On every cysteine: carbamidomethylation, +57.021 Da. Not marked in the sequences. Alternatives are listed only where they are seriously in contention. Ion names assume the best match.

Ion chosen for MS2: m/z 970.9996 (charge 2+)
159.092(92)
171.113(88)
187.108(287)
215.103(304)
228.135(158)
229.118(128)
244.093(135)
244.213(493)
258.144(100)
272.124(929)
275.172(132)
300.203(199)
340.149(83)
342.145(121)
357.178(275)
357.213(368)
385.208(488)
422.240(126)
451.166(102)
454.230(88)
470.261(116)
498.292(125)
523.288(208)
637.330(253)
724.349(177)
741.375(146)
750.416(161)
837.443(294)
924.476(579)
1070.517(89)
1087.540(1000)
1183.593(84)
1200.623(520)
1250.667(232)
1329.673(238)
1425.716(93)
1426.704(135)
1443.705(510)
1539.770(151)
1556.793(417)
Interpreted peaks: 275.172 [y2]; 422.240 [y3]; 523.288 [y4]; 637.330 [y5]; 750.416 [y6]; 837.443 [y7]; 924.476 [y8]; 1087.540 [y9]; 1200.623 [y10]; 1329.673 [y11]; 1443.705 [y12]; 1556.793 [y13]; 215.103 [b2]; 272.124 [b3]; 385.208 [b4]; 498.292 [b5]; 741.375 [b7]; 258.144 [y2-NH3]; 454.230 [y8-NH3 2+]; 1070.517 [y9-NH3]; 1183.593 [y10-NH3]; 1539.770 [y13-NH3]; 724.349 [b7-NH3]; 187.108 [a2]; 357.213 [a4]; 171.113 [int(GI)]; 228.135 [int(LN)]; 244.093 [int(NE)]; 357.178 [int(LNE)]; 470.261 [int(ILNE)]
Assignment: DVGILNEIYSSLNTFQK
Certainty: firm, 99%
Molecular formula: C87H137N21O29
Theoretical neutral mass: 1939.9891 Da
Error: -2.3 ppm
Explained intensity: 84%
Bonds covered: 14 of 16
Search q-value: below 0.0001
Source protein: Vacular protein sorting 33A, putative (EHI_135210, C4M107)
Protein positions: 546-562
Taxon: Entamoeba histolytica

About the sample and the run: The sample comes from Entamoeba histolytica HM-1:IMSS. The sample: strain: HM-1:IMSS; material: trophozoites; genotype: empty vector (pEhEx-HA mock); treatment: DSP crosslinking; medium: BIS medium; extract: anti-HA co-immunoprecipitation eluate. Protease used: trypsin. Instrument of acquisition: Orbitrap Fusion Lumos.